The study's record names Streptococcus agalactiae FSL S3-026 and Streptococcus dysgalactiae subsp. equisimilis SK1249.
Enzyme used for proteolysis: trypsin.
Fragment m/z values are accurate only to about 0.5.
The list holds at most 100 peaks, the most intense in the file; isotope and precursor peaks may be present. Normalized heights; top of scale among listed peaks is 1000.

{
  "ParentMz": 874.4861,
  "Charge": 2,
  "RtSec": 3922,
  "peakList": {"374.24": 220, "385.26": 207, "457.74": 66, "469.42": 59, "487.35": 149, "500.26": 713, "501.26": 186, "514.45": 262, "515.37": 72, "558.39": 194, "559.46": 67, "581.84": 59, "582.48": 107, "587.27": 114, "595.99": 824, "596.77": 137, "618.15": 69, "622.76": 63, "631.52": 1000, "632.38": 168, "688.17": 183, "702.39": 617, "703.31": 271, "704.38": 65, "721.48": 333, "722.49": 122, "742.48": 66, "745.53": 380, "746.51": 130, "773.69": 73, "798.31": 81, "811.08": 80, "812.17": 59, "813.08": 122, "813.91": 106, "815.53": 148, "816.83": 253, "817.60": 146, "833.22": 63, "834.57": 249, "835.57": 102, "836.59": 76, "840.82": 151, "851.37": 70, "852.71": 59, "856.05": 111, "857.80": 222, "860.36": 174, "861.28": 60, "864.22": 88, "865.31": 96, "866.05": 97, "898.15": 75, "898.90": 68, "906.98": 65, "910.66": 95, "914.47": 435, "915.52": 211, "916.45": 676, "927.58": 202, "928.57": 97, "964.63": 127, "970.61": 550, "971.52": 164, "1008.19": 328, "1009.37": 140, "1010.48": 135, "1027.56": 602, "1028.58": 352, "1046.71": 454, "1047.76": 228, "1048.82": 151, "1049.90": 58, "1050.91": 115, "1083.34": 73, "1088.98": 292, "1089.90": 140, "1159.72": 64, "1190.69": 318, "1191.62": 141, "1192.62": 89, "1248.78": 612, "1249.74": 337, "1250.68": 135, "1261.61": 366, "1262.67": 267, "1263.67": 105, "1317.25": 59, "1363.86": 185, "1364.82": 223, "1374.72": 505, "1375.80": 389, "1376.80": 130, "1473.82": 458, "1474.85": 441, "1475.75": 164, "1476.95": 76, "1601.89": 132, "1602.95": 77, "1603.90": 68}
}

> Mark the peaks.
374.24 is y3, 385.26 is b3, 457.74 is b8++, 469.42 is y4-H2O, 487.35 is y4, 500.26 is b4, 501.26 is b4 isotope, 514.45 is b9++, 558.39 is y5, 581.84 is y10++, 587.27 is b5, 595.99 is b10++, 631.52 is b11++, 702.39 is b6, 703.31 is b6 isotope, 721.48 is y6, 722.49 is y6 isotope, 798.31 is b7-NH3, 815.53 is b7, 834.57 is y7, 835.57 is y7 isotope, 914.47 is b8, 915.52 is b8 isotope, 1027.56 is b9, 1028.58 is b9 isotope, 1046.71 is y9, 1047.76 is y9 isotope, 1190.69 is b10, 1191.62 is b10 isotope, 1248.78 is y11, 1249.74 is y11 isotope, 1261.61 is b11, 1262.67 is b11 isotope, 1363.86 is y12, 1374.72 is b12, 1375.80 is b12 isotope, 1473.82 is b13, 1474.85 is b13 isotope, 1601.89 is b14, 1602.95 is b14 isotope

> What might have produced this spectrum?
RLDDSDLVIYAIVQK (99%)

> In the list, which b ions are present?
b3, b4, b5, b6, b7, b8, b9, b10, b11, b12, b13 and b14.

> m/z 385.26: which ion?
Peak at m/z 385.26, assigned b3: the first 3 residues (RLD), charge 1+.